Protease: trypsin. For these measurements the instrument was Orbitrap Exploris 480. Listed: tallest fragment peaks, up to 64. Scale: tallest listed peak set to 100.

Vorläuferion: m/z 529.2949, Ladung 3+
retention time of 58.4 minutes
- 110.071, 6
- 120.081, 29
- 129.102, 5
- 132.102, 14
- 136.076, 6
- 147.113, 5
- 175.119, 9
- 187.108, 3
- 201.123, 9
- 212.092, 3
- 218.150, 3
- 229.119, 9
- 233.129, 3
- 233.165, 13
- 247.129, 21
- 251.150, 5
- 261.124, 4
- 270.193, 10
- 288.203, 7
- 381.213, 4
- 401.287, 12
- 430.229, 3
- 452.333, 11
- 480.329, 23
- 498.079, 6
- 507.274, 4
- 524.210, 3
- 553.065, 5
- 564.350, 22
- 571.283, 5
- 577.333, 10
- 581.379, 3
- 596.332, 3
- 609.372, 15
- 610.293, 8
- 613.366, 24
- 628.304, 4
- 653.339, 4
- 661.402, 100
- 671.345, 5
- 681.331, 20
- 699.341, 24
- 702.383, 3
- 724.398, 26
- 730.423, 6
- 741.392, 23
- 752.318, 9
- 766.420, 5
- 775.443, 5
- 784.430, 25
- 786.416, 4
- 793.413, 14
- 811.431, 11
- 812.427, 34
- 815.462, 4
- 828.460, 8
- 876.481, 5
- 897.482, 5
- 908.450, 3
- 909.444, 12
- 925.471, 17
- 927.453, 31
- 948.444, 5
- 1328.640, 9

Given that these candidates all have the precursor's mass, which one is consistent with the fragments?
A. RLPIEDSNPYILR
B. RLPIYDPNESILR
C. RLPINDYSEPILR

Option: A; peptide: RLPIEDSNPYILR.

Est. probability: 99%
Fragment assignments:
175.119	y1
288.203	y2
401.287	y3
564.350	y4
661.402	y5
775.443	y6
270.193	b2
480.329	b4
609.372	b5
724.398	b6
811.431	b7
925.471	b8
793.413	b7-H2O
908.450	b8-NH3
452.333	a4
581.379	a5
897.482	a8
136.076	Imm-Y